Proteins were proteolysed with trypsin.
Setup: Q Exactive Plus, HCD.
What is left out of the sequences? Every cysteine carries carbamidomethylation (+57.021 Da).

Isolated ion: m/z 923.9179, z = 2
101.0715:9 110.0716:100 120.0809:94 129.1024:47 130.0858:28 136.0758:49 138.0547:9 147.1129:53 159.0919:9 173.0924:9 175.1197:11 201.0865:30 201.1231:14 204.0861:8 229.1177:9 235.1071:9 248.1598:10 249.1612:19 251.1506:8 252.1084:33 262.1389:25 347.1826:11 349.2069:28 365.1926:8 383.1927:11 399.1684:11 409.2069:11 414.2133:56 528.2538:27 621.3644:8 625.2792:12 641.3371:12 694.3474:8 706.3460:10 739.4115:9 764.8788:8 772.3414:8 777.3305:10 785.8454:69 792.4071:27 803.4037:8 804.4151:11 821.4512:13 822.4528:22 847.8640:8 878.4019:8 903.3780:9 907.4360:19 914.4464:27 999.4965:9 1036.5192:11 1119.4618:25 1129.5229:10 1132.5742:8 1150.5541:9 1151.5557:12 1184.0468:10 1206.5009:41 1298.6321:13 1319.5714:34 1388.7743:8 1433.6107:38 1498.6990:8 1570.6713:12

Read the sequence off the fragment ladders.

The precursor m/z of 923.9179 at charge 2+ translates to a neutral mass of 1845.821 Da.

y ladder as read from the C-terminus, with water plus a proton (19.018) as the base:
y1 147.1129: +128.0951 = K
y2 262.1389: +115.0260 = D
y3 409.2069: +147.0680 = F
y5 625.2792: +216.0723 = maybe D + T, or E + S; order not shown
y6 772.3414: +147.0622 = F
y7 903.3780: +131.0366 = M
y9 1119.4618: +216.0838 = maybe D + T, or E + S; order not shown
y10 1206.5009: +87.0391 = S
y11 1319.5714: +113.0705 = L/I
y12 1433.6107: +114.0393 = N
y13 1570.6713: +137.0606 = H
Remaining mass between the last y ion and MH+: 276.16 = maybe L/I + Y; order not shown

b ions, from the N-terminus, starting at a proton (1.007):
b? 414.2133: +413.2060 = an open gap
b? 528.2538: +114.0405 = N
b? 641.3371: +113.0833 = L/I

These singly charged ions give only part of the sequence: [gap 276.16]HNLS[gap 216.0838]MF[gap 216.0723]FDK. Read L as L or I.

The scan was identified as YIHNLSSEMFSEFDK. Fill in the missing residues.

- YI: calculated 276.147, observed 276.16
- SE: calculated 216.075, observed 216.0838
- SE: calculated 216.075, observed 216.0723
The whole peptide comes to 1845.824 Da, against 1845.821 measured.

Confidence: secure
Ions assigned:
147.11  y1
262.14  y2
409.21  y3
625.28  y5
772.34  y6
903.38  y7
1119.46  y9
1206.50  y10
1319.57  y11
1433.61  y12
1570.67  y13
785.85  y13++
414.21  b3
528.25  b4
641.34  b5
129.10  y1-H2O
130.09  y1-NH3
777.33  y13-NH3++
249.16  a2
201.12  internal-LS
235.11  internal-FS
251.15  internal-IH
252.11  internal-HN
365.19  internal-IHN
110.07  imm H
120.08  imm F
136.08  imm Y